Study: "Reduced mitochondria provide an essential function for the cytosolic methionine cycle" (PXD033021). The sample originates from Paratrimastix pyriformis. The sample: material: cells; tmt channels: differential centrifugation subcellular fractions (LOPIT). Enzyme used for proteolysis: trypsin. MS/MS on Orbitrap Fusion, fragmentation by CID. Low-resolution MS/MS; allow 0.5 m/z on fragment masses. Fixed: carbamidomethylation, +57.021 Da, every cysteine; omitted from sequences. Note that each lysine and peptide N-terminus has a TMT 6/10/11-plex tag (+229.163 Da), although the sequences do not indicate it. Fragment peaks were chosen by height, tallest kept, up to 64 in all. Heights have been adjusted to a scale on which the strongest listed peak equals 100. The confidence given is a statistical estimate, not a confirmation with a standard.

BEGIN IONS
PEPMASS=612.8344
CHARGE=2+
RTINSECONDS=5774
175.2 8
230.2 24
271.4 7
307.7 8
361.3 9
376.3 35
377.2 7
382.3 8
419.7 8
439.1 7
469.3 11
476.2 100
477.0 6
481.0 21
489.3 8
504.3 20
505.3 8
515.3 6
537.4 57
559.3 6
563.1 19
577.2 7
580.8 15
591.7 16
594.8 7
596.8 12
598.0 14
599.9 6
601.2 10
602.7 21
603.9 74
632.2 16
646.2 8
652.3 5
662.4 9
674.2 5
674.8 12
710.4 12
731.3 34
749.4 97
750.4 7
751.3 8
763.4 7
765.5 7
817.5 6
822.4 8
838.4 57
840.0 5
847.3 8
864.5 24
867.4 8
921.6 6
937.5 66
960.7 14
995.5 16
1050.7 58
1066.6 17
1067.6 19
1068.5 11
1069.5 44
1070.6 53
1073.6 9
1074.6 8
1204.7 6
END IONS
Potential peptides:
#1 MDSFQVIR	99%
Modifications: only the fixed ones
Calculated monoisotopic mass: 1223.6535 Da
Bonds covered: 7 of 7
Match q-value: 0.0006
Protein's organism: Paratrimastix pyriformis
Order taken from the database: none
Ion assignments: 175.2 -> y1, 515.3 -> y4, 662.4 -> y5, 749.4 -> y6, 864.5 -> y7, 361.3 -> b1, 476.2 -> b2, 710.4 -> b4, 838.4 -> b5, 937.5 -> b6, 1050.7 -> b7, 603.9 -> precursor-H2O++, 477.0 -> b2 13C, 750.4 -> y6 13C